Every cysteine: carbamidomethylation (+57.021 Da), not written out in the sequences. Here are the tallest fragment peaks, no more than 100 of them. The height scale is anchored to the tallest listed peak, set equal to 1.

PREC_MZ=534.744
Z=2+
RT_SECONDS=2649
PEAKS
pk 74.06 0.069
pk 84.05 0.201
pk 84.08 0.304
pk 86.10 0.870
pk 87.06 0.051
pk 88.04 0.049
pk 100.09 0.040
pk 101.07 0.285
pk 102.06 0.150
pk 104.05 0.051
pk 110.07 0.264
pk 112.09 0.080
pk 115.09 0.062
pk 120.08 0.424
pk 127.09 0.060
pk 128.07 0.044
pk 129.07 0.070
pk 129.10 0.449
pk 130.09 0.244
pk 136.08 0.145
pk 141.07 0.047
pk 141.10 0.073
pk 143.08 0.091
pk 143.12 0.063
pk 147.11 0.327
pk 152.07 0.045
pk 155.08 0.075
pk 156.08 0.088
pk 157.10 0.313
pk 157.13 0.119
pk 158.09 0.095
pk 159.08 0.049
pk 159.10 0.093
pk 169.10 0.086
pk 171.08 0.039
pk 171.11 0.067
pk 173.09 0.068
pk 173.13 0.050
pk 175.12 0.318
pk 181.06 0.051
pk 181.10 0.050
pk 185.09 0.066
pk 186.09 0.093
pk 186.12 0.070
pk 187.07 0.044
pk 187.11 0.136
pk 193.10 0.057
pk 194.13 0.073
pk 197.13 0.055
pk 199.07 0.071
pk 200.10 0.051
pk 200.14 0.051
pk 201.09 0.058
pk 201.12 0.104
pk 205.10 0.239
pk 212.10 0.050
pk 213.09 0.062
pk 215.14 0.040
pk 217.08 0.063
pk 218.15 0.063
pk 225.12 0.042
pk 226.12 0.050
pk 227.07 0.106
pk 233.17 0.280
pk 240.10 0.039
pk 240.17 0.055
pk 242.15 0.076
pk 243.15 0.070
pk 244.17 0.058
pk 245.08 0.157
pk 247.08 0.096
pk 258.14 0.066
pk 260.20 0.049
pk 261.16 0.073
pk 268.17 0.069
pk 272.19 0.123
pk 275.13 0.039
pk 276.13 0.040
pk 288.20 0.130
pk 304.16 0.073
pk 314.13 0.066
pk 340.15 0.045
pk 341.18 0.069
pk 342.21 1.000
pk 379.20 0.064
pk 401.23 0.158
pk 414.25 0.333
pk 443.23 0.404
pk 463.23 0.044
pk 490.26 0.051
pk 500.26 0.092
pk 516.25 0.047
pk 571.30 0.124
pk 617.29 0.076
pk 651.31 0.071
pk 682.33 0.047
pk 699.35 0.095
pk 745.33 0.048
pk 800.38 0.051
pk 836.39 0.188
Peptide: TMGQAFEER
Probability: 90%
Theoretical neutral mass: 1067.4706 Da
Cleavages seen: 4 of 8
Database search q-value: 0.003
Organism: Caenorhabditis elegans
Measured neutral mass: 1067.473 Da
Order not shown by the fragments: T1-M2, G3-Q4, A5-E7
Fragment ions: 74.06 [a1+], 84.05 [immonium E-H2O], 101.07 [immonium Q], 102.06 [immonium E], 104.05 [immonium M], 112.09 [immonium R-NH3], 120.08 [immonium F], 158.09 [y1-NH3+], 175.12 [y1+], 205.10 [a2+], 304.16 [y2+], 651.31 [y5+], 836.39 [y7+]

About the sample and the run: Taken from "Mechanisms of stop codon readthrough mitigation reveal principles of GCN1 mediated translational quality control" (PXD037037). The study's record names Caenorhabditis elegans and Homo sapiens. Digestion enzyme: trypsin. Fragment spectra were generated by HCD and measured on Q Exactive HF.